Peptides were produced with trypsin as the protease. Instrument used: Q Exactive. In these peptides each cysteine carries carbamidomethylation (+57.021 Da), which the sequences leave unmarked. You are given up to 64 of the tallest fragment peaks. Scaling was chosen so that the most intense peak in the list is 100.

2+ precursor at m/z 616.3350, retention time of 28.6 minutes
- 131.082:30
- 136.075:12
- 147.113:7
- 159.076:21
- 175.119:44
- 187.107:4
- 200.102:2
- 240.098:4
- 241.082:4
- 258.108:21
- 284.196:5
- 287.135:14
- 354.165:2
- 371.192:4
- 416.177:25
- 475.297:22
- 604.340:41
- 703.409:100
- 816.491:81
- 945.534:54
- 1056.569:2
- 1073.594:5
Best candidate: SAQEIVETAKR, 99%
Chemical formula: C51H90N16O19 | Calculated mass: 1230.6568 Da | Bonds covered: 7 of 10 | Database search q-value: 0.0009 | Stretches of unproven order: S1-A2, T8-K10
Peak identities:
131.082 → a2
159.076 → b2
175.119 → y1
200.102 → int. AQ
240.098 → int. QE-18
258.108 → int. QE
287.135 → b3
371.192 → int. QEI
416.177 → b4
475.297 → y4
604.340 → y5
703.409 → y6
816.491 → y7
945.534 → y8
1056.569 → y9-17
1073.594 → y9